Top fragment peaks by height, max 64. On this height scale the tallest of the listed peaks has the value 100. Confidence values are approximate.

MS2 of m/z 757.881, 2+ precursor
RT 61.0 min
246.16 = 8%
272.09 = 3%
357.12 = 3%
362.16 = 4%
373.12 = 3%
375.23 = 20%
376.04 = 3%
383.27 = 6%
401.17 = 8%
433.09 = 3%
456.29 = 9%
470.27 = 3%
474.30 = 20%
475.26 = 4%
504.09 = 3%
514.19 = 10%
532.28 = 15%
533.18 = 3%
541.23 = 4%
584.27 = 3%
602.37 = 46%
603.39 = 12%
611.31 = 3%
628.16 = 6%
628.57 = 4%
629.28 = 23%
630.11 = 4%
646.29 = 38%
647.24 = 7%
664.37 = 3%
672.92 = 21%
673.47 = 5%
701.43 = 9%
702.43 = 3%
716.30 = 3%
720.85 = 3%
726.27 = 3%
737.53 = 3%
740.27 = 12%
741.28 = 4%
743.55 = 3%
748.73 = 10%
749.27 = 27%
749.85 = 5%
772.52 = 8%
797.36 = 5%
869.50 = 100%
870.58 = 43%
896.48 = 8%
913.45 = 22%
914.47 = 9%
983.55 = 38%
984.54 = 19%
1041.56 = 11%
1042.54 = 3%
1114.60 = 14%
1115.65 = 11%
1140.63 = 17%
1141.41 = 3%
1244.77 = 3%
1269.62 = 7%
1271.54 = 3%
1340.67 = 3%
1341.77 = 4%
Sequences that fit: {"AVTEMNPAVQVEAR": 0.99}
Modified residues: none
Molecular formula: C63H107N19O22S
Calculated mass: 1513.7559 Da
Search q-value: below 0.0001
Protein: E1 ubiquitin-activating enzyme (AB1Y20_016609, A0AB34IAK8)
Protein's organism: Prymnesium parvum
Precursor neutral mass: 1513.747 Da
Residues whose order the peaks leave open: A1-V2
Peak assignments:
mz,ion
246.16,y2
272.09,b3
375.23,y3
376.04,y3+i
383.27,b4-H2O
401.17,b4
456.29,y4-H2O
474.30,y4
475.26,y4+i
514.19,b5-H2O
532.28,b5
533.18,b5+i
584.27,y5-H2O
602.37,y5
603.39,y5+i
629.28,b6-NH3
630.11,b6-NH3+i
646.29,b6
647.24,b6+i
672.92,y12^2
701.43,y6
702.43,y6+i
726.27,b7-NH3
748.73,precursor-H2O^2
772.52,y7
797.36,b8-NH3
869.50,y8
870.58,y8+i
896.48,b9-NH3
913.45,b9
914.47,b9+i
983.55,y9
984.54,y9+i
1041.56,b10
1042.54,b10+i
1114.60,y10
1115.65,y10+i
1140.63,b11
1269.62,b12
1340.67,b13

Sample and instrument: Sample from Prymnesium parvum. The sample: strain: 12B1; material: lyophilized cell pellet; extract: tryptic peptides (urea/SDS lysate). Digestion protease: trypsin. Setup: Orbitrap Fusion, CID. Expect fragment mass errors of up to 0.5 m/z.